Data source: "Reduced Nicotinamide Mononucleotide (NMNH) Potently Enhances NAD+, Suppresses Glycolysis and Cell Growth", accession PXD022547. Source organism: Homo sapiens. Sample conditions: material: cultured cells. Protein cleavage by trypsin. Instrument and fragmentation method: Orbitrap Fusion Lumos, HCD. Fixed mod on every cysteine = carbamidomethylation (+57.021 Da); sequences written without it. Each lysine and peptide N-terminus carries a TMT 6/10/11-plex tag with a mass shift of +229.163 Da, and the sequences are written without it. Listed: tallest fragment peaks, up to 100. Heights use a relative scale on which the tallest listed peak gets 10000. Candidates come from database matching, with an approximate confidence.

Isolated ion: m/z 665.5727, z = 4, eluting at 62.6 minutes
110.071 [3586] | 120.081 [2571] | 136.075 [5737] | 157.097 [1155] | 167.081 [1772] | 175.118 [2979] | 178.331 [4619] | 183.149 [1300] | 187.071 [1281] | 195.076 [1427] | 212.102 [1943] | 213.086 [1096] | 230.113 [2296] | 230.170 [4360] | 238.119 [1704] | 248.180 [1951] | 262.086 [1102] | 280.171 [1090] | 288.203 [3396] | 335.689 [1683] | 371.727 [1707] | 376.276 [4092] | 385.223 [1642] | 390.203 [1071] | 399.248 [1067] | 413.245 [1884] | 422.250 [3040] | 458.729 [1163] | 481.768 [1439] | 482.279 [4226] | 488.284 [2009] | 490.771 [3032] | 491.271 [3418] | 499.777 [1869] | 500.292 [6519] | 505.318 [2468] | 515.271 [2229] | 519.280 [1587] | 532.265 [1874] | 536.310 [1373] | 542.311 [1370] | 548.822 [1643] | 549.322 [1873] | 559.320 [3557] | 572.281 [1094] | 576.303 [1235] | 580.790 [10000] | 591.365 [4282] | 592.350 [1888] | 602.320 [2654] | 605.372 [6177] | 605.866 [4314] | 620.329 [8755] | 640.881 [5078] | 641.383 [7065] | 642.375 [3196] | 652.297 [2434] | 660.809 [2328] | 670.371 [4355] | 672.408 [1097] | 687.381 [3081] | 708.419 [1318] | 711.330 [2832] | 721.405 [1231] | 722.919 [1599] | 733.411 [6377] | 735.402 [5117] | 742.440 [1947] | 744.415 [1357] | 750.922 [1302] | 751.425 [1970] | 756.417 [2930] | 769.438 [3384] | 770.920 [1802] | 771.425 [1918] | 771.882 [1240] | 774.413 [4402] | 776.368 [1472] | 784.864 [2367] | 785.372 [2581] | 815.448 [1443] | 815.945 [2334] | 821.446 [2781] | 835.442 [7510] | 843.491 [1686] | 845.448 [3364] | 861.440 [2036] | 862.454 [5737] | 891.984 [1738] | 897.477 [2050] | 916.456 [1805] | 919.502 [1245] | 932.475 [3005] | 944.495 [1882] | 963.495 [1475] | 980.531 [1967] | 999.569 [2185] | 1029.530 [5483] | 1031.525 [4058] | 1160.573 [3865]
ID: MTGTLETQFTCPFCNHEK
Certainty: confident, 99%
Also possible: none
Elemental formula: C109[13C]8H181N27[15N]2O35S3 | Precursor mass error: -1.1 ppm | Intensity explained: 30% | Bond coverage: 15 of 17 | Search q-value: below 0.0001 | Source protein: Transcription elongation factor 1 homolog (ELOF1, P60002) | Taxon: Homo sapiens | Measured neutral mass: 2658.262 Da
Identified fragments: 110.071: imm. H, 120.081: imm. F, 230.170: whole tag, 376.276: y1, 458.729: y5 2+, 505.318: y2, 519.280: b3, 532.265: y6 2+, 572.281: y7-NH3 2+, 580.790: y7 2+, 602.320: b4-H2O, 620.329: b4, 642.375: y3, 652.297: y8-NH3 2+, 660.809: y8 2+, 711.330: y9 2+, 733.411: b5, 756.417: y4, 784.864: y10 2+, 785.372: y10 2+ isotope, 862.454: b6, 916.456: y5, 963.495: b7, 1160.573: y7
Likely interfering peptide: YVIHTVGPIAYGEPSASQAAELR, charge 4, m/z 665.36; its peaks: 175.118: y1, 288.203: y2, 488.284: y4, 559.320: y5, 687.381: y6, 742.440: b4, 774.413: y7, 843.491: b5, 845.448: y8, 932.475: y9, 1029.530: y10